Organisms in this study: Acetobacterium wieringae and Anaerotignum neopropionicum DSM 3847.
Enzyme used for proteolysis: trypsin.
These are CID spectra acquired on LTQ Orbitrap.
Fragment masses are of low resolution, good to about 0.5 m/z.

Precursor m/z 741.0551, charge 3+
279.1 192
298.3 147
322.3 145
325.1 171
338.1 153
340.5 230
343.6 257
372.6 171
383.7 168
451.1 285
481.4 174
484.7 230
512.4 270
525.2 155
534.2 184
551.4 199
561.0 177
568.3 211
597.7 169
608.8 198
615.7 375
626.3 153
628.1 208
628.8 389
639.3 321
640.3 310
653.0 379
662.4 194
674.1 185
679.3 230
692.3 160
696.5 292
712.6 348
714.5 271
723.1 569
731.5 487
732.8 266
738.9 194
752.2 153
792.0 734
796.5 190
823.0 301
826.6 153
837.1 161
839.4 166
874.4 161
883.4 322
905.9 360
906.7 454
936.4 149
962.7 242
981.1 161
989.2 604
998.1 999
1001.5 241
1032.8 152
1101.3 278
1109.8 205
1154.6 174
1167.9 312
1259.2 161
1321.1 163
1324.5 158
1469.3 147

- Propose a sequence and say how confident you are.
  IIALTPDLVLASDFISDDM(+15.99)R
Reliability: very strong

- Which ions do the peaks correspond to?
  y2 at 322.3, y5 at 639.3, y6 at 752.2, y9 at 1101.3, y9^2+ at 551.4, y16^2+ at 905.9, y17^2+ at 962.7, y18^2+ at 998.1, b3 at 298.3, b5 at 512.4, b11^2+ at 561.0, b13^2+ at 662.4, b15^2+ at 792.0, y4-18 at 534.2, y18-18^2+ at 989.2, b13-18^2+ at 653.0, b16-18^2+ at 826.6, a7 at 696.5